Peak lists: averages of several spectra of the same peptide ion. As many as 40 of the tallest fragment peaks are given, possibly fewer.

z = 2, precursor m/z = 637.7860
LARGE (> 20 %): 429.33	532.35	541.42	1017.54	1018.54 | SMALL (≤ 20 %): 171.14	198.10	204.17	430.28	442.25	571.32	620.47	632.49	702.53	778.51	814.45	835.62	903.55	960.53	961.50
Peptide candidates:
* AWGGEDETPGAGK: 90%
Monoisotopic mass: 1273.5575 Da | Matched intensity: 66% | Bond coverage: 5 of 12 | Stretches of unproven order: A1-W2, E5-T8, P9-A11, G12-K13
Identified fragments:
y2: 204.17
y5: 429.33
y5+i: 430.28
y9: 903.55
y10: 960.53
y10+i: 961.50
y11: 1017.54
y11+i: 1018.54

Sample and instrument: Biological source: Zea mays. Fragment ions were generated by HCD. Expect fragment mass errors of up to 0.5 m/z.